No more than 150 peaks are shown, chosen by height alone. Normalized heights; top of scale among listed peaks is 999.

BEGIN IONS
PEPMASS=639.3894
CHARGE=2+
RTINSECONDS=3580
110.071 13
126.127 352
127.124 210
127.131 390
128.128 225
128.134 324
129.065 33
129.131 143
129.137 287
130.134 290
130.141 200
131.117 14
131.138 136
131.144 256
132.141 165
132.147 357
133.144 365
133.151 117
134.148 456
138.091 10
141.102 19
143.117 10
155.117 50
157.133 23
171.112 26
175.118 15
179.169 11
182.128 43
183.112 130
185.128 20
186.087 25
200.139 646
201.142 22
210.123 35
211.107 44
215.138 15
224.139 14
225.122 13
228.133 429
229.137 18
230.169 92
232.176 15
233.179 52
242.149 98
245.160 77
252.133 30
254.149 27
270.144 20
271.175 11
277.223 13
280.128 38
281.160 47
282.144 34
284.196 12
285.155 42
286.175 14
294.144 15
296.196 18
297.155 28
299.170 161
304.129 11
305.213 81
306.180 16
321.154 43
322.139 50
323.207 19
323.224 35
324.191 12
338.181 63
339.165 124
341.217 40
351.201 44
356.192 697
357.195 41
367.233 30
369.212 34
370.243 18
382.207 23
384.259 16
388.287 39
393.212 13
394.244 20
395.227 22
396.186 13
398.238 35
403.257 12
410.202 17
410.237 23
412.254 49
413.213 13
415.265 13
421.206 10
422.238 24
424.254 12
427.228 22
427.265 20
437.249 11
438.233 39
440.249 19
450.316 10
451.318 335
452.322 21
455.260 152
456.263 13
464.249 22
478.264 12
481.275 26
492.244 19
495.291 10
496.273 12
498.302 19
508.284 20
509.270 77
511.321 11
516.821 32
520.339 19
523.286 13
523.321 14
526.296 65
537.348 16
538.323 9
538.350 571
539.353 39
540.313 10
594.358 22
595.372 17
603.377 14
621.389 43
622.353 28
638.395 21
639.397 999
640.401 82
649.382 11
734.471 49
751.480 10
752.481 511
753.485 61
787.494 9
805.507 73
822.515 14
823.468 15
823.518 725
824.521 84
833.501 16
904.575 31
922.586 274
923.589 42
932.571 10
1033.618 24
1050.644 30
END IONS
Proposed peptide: NLQVALTSK[+304.2071]
Confidence in the match: secure, 99%
Bond coverage: 6 of 8
Precursor neutral mass: 1276.764 Da
Order not shown by the fragments: N1-L2, L6-T7
Fragment annotation: y1 = 451.32; y2 = 538.35; y4 = 752.48; y5 = 823.52; y6 = 922.59; y7 = 1050.64; b2 = 228.13; b3 = 356.19; b4 = 455.26; b5 = 526.30; y2-18 = 520.34; y3-18 = 621.39; y4-18 = 734.47; y5-18 = 805.51; y5-18^2+ = 403.26; y6-18 = 904.58; y7-17 = 1033.62; y7-18^2+ = 516.82; b2-18 = 210.12; b2-17 = 211.11; b3-18 = 338.18; b3-17 = 339.17; b4-18 = 437.25; b4-17 = 438.23; b5-18 = 508.28; b5-17 = 509.27; b6-17 = 622.35; a2 = 200.14; a4 = 427.27; a5 = 498.30; internal-VA-28 = 143.12; internal-AL-28 = 157.13; internal-VA = 171.11; internal-AL = 185.13; internal-LT = 215.14; internal-LQ = 242.15; internal-VAL = 284.20; internal-ALT = 286.18; internal-QVA = 299.17; internal-LQV = 341.22; internal-LQVA = 412.25; whole tag = 305.21; reporter ion = 126.13; reporter ion = 127.12; reporter ion = 127.13; reporter ion = 128.13; reporter ion = 128.13; reporter ion = 129.13; reporter ion = 129.14; reporter ion = 130.13; reporter ion = 130.14; reporter ion = 131.14; reporter ion = 131.14; reporter ion = 132.14; reporter ion = 132.15; reporter ion = 133.14; reporter ion = 133.15; reporter ion = 134.15; a2 iso1 = 201.14; b2 iso1 = 229.14; b3 iso1 = 357.20; y1 iso1 = 452.32; b4 iso1 = 456.26; y2 iso1 = 539.35; y4 iso1 = 753.49; y5 iso1 = 824.52; y6 iso1 = 923.59

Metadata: Organism of origin: Homo sapiens. Cleaved with trypsin. Instrument = Orbitrap Exploris 480; fragmentation = HCD.